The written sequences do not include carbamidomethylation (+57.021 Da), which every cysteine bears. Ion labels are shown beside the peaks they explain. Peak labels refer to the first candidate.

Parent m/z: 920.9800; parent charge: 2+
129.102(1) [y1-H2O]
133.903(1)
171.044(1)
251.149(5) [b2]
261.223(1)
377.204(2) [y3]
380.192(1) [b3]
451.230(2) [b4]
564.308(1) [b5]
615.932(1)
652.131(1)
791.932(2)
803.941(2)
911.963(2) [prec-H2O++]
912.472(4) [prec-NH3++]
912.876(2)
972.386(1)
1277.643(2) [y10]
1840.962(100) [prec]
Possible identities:
1. LHEALKQCQDLKTEK (confidence 0.90)
Molecular formula: C78H133N23O26S; Error: -3.2 ppm; Share of listed intensity explained: 90%; Bonds covered: 5 of 14; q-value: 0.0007; Precursor neutral mass: 1839.945 Da; Order taken from the database: L1-H2, K6-K12, T13-K15

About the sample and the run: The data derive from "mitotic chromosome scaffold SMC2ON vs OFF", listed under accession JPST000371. The sample is from Gallus gallus. The study compares the protein composition of mitotic chromosome scaffolds from chicken cells with the condensin subunit SMC2 switched on or off. It uses SILAC labelling so that both conditions are mixed and quantified within the same runs. Recorded for this sample: material: mitotic chromosome scaffold; silac mix: SMC2 on versus SMC2 off. The digest was prepared with trypsin. The spectra were recorded on LTQ Orbitrap Velos.